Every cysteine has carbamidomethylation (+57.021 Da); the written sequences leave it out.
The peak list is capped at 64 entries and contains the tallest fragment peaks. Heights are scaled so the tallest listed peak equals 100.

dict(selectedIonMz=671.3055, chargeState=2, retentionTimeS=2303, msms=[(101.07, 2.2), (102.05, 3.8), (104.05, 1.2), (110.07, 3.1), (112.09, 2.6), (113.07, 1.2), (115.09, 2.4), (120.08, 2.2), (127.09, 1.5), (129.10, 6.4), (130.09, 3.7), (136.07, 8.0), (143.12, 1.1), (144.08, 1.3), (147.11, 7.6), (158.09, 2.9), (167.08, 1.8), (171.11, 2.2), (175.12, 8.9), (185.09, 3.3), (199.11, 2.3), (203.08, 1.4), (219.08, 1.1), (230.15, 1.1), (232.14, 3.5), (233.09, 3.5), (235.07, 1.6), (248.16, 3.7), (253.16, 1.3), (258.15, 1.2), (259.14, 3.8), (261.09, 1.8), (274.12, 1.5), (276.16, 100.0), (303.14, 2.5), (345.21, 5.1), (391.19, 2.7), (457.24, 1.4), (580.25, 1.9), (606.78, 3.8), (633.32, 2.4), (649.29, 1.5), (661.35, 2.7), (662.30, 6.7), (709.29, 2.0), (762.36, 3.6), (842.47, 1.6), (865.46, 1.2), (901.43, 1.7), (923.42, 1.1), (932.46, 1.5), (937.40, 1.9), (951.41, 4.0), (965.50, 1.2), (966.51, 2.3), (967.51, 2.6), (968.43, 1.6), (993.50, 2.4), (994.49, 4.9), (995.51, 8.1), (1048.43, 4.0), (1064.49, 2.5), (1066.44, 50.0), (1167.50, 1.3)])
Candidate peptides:
  EMYRELEDTR (prob. 99%)
Mods: none
Monoisotopic mass: 1340.6031 Da
Precursor mass error: -4.9 ppm
Intensity explained: 69%
Bonds covered: 7 of 9
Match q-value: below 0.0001
Source protein: Myosin-9 (MYH9, A0A671YF00)
Measured neutral mass: 1340.596 Da
Annotated peaks: 175.12 y1+; 276.16 y2+; 391.19 y3+; 633.32 y5+; 762.36 y6+; 606.78 y9++; 261.09 b2+; 580.25 b4+; 709.29 b5+; 951.41 b7+; 1066.44 b8+; 1167.50 b9+; 158.09 y1-NH3+; 258.15 y2-H2O+; 259.14 y2-NH3+; 901.43 y7-NH3+; 1064.49 y8-NH3+; 1048.43 b8-H2O+; 102.05 a1+; 233.09 a2+; 923.42 a7+; 662.30 precursor-H2O++; 104.05 imm. M; 112.09 imm. R-NH3; 136.07 imm. Y

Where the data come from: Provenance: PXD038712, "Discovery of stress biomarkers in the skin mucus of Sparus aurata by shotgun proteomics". Sample: Sparus aurata. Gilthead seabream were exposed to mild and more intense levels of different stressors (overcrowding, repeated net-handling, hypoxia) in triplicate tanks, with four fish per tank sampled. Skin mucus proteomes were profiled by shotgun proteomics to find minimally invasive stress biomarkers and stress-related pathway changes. Proteins were proteolysed with trypsin. Instrument of acquisition: Q Exactive.